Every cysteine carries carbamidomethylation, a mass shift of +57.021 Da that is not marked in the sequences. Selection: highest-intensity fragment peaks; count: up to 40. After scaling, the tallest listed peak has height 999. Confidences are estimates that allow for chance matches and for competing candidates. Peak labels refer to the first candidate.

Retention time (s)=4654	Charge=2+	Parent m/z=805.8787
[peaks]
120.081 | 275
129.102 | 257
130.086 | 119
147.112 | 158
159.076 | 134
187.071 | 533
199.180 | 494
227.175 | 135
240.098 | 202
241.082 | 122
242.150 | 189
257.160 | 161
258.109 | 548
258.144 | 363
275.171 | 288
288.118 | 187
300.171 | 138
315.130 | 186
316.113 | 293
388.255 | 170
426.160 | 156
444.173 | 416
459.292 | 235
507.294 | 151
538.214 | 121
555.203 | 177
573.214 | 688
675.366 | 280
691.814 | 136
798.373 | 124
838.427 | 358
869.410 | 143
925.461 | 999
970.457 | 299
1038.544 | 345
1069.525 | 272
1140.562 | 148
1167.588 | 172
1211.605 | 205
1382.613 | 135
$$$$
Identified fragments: 147.112 y1 +K | 275.171 y2 +Q | 388.255 y3 +I | 459.292 y4 +A | 675.366 y6 +SE | 838.427 y7 +Y | 925.461 y8 +S | 1038.544 y9 +I | 1167.588 y10 +E | 187.071 b2 +[Acetyl]-SG | 316.113 b3 +E | 444.173 b4 +Q | 573.214 b5 +E | 129.102 y1-H2O | 130.086 y1-NH3 | 257.160 y2-H2O | 258.144 y2-NH3 | 426.160 b4-H2O | 555.203 b5-H2O | 159.076 a2 | 288.118 a3 | 240.098 internal EQ-H2O | 242.150 internal IQ | 258.109 internal EQ | 315.130 internal GEQ
Putative peptide: [Acetyl]-SGEQEISYSEAIQK (0.99)
Molecular formula: C68H107N17O28
Error: -2.7 ppm
Bonds covered: 11 of 13
Organism: Dicentrarchus labrax
Order not shown by the fragments: S1-G2, S9-E10

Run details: The analysed material came from Dicentrarchus labrax. Sample conditions: material: liver; time: 85 days of feeding. enzyme=trypsin. Instrument = Q Exactive.